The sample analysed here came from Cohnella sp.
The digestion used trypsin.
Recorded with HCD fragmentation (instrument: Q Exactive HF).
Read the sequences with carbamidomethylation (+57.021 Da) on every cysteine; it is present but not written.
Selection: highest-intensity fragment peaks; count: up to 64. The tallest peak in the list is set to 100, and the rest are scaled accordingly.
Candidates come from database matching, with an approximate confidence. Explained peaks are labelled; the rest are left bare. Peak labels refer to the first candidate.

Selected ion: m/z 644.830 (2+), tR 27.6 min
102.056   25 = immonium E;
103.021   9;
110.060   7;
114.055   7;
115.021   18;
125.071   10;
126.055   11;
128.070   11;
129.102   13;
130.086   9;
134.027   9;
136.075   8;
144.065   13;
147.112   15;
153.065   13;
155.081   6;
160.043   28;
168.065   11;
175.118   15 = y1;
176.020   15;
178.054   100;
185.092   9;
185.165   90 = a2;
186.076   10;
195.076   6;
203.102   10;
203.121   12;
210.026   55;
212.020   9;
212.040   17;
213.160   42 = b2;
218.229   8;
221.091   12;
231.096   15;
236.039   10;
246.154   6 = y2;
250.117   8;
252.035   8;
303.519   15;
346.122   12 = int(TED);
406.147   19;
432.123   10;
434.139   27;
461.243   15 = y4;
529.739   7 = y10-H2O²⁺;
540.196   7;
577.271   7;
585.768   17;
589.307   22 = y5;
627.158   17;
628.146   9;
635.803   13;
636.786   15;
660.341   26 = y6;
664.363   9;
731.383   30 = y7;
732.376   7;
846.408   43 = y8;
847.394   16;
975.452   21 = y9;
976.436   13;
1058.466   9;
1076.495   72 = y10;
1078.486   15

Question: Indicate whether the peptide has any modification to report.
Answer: None.

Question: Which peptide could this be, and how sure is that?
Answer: VITEDAAQSQAR
P(correct): 99%

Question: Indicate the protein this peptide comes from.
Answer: Arginine--tRNA ligase (argS, A0ABT6TPU2, Cohnella hashimotonis), residues 520 to 531.

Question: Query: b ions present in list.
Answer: b2.